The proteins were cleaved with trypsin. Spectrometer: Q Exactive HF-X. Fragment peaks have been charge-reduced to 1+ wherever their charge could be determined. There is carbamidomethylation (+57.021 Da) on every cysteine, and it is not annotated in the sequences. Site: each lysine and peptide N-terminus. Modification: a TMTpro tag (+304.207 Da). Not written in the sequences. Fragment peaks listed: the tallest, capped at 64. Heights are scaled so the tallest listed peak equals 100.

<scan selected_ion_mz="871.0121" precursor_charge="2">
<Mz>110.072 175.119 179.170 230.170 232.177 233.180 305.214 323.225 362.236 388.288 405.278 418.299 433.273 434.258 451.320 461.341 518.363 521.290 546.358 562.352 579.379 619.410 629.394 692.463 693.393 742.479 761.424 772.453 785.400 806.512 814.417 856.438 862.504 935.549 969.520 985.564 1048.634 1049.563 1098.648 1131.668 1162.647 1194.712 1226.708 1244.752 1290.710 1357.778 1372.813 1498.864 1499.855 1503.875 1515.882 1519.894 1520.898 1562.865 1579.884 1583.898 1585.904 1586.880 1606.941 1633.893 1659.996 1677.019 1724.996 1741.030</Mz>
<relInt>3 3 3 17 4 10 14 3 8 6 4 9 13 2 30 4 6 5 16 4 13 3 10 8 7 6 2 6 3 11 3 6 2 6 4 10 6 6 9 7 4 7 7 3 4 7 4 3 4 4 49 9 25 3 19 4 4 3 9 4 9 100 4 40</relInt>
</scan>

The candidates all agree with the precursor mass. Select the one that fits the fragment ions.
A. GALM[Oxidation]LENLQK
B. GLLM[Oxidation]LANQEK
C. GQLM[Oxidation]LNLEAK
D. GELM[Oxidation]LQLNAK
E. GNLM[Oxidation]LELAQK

GALM[Oxidation]LENLQK, labeled A. Counting the matched b and y ions gives 13 for A, 3 for B, 3 for C, 3 for D and 5 for E.

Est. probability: 0.99
Assignments: 305.21 [whole tag] | 362.24 [b1+] | 405.28 [a2+] | 433.27 [b2+] | 451.32 [y1+] | 518.36 [a3+] | 546.36 [b3+] | 562.35 [y2-NH3+] | 579.38 [y2+] | 629.39 [b4-CH4SO+] | 692.46 [y3+] | 693.39 [b4+] | 742.48 [b5-CH4SO+] | 806.51 [y4+] | 862.50 [precursor-NH3++] | 935.55 [y5+] | 985.56 [b7-CH4SO+] | 1048.63 [y6+] | 1049.56 [b7+] | 1098.65 [b8-CH4SO+] | 1131.67 [y7-CH4SO+] | 1162.65 [b8+] | 1226.71 [b9-CH4SO+] | 1244.75 [y8-CH4SO+] | 1290.71 [b9+] | 1741.03 [precursor+]